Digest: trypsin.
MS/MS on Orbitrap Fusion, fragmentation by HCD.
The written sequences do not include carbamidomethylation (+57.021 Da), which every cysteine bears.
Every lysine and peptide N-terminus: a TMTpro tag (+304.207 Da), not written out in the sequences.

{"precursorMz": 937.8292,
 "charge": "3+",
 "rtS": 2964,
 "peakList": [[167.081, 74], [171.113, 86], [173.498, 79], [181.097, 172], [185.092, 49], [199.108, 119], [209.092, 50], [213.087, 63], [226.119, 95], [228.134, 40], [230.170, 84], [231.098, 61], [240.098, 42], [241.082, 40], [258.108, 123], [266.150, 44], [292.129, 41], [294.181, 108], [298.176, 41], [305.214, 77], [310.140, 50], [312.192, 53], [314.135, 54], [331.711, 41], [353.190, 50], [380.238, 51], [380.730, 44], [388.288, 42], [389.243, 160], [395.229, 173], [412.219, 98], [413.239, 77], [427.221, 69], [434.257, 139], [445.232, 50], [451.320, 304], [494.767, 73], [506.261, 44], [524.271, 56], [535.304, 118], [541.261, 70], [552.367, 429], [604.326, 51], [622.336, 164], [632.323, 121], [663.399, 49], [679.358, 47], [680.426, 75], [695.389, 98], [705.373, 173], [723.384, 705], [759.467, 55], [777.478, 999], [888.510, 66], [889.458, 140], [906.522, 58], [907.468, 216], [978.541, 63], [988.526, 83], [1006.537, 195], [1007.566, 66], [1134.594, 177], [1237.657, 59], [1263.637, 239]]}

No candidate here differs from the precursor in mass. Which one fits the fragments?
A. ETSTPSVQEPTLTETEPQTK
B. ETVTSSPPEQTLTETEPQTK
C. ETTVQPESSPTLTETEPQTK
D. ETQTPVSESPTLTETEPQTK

A, which is ETSTPSVQEPTLTETEPQTK.

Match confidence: firm, 99%
What each peak is: internal PS-18 167.08 | internal TP-28 171.11 | internal TP-18 181.10 | internal PS 185.09 | internal TP 199.11 | internal TE-18 213.09 | internal PQ 226.12 | internal VQ 228.13 | internal TE 231.10 | internal QE-18 240.10 | internal QE 258.11 | internal PTL-18 294.18 | whole tag 305.21 | internal PTL 312.19 | y3-18^2+ 331.71 | y4-18^2+ 380.24 | y4-17^2+ 380.73 | y4^2+ 389.24 | internal PSVQ 412.22 | internal PTLT 413.24 | b1 434.26 | internal TLTE 445.23 | y1 451.32 | b2 535.30 | internal PSVQE 541.26 | y2 552.37 | b3-18 604.33 | b3 622.34 | y3-17 663.40 | y3 680.43 | a4 695.39 | b4-18 705.37 | b4 723.38 | y4-18 759.47 | y4 777.48 | y5-18 888.51 | b6-18 889.46 | y5 906.52 | b6 907.47 | a7 978.54 | b7-18 988.53 | b7 1006.54 | y6 1007.57 | b8 1134.59 | y8 1237.66 | b9 1263.64